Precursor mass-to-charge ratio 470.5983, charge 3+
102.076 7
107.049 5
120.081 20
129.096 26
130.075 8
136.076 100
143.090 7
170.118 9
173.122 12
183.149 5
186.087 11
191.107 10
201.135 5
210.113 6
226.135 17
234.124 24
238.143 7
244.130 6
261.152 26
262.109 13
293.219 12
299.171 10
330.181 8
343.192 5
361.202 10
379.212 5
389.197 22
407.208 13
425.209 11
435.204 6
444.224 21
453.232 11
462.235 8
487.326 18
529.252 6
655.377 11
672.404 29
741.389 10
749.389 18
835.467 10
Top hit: NFLSLYGQLLNK - 0.90
Calculated monoisotopic mass: 1408.7715 Da
Mass error: +1.1 ppm
Cleavages seen: 4 of 11
Precursor neutral mass: 1408.773 Da
Explained peaks:
* 136.076 = Y immonium
* 672.404 = y6
* 234.124 = a2
* 444.224 = b4-H2O
* 120.081 = F immonium
* 487.326 = y4
* 655.377 = y6-NH3
* 186.087 = int(GQ)
* 835.467 = y7
* 299.171 = int(GQL)
* 462.235 = b4
* 244.130 = y2-NH3

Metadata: The proteins underwent trypsin digestion.